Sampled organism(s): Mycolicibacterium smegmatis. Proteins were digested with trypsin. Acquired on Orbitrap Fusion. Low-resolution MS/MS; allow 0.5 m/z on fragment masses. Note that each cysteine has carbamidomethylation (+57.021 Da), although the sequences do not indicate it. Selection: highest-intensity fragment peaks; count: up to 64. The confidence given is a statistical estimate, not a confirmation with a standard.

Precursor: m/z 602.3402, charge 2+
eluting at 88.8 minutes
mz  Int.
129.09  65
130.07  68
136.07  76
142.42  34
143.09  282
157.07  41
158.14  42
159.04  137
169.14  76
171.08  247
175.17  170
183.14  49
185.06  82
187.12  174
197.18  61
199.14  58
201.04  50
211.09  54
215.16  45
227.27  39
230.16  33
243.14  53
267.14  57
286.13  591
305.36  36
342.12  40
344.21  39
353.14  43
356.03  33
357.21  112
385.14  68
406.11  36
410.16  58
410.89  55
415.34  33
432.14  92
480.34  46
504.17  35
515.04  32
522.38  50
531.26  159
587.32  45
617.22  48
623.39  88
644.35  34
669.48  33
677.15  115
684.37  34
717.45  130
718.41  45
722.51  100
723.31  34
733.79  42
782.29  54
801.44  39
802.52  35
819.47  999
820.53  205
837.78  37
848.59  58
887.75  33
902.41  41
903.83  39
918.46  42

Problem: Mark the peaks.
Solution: 175.17 y1 +R, 522.38 y4 +SLF, 623.39 y5 +T, 722.51 y6 +V, 819.47 y7 +P, 918.46 y8 +V, 171.08 b2 +GL, 286.13 b3 +D, 385.14 b4 +V, 157.07 y1-H2O, 158.14 y1-NH3, 801.44 y7-H2O, 143.09 a2, 357.21 a4, 723.31 y6 M+1, 820.53 y7 M+1

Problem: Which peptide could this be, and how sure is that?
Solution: GLDVPVTSLFR 0.99

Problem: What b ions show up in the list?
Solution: b2, b3 and b4.